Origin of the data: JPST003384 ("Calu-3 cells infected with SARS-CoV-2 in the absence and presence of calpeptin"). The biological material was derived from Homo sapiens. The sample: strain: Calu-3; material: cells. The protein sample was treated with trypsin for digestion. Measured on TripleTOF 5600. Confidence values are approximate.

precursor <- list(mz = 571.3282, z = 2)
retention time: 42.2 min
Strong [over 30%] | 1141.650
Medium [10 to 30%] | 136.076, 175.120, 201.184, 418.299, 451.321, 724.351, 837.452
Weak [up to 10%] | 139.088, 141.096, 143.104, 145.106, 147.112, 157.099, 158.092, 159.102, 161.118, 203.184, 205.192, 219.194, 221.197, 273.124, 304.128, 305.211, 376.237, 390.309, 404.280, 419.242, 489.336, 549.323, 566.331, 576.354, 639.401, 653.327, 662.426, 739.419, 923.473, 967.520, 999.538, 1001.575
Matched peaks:
y(1)	175.120
y(5)	653.327
b(1)	418.299
b(2)	489.336
y(1)-NH3	158.092
y(2)-NH3	273.124
a(1)	390.309
precursor	1141.650
imm Y	136.076
tag ion	305.211
Suggested sequence: (itraq8)-LASYLDR, probability 95%
PTMs: an iTRAQ 8-plex tag on the N-terminus | Formula: C44[13C]7H84N13[15N]O15 | Theoretical neutral mass: 1140.6446 Da | Error: -2.4 ppm | Backbone bonds with an ion: 3 of 6 | Protein: Keratin, type I cytoskeletal 18 (KRT18, P05783) | Location: 91-97 | Observed mass: 1140.642 Da